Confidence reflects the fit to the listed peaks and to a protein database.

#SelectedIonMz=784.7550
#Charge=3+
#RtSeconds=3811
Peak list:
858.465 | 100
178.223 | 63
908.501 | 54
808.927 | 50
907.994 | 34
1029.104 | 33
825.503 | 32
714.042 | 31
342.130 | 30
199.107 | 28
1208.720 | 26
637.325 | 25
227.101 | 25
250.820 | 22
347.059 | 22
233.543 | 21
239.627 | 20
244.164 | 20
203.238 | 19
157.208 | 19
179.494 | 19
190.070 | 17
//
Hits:
1) TLADHVVALSEAIDTVREVTGR - toss-up
Neutral mass: 2351.243 Da
Fragment matches: 637.325 b6 | 808.927 y15++ | 858.465 y16++ | 907.994 y17++ | 908.501 y17++ isotope

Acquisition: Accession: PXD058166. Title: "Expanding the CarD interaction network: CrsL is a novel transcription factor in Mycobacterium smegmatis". This one is from Mycolicibacterium smegmatis. Experimental condition: material: cells; genotype: ApeB-FLAG; treatment: anhydrotetracycline induction; dose: 10 ng/mL anhydrotetracycline; time: stationary phase (24 h); medium: Middlebrook 7H9 with 0.2% glycerol and 0.05% Tween 80; extract: anti-FLAG immunoprecipitation eluate. Protease: trypsin. Peptides were fragmented with HCD and the spectra were recorded on Orbitrap Fusion Lumos.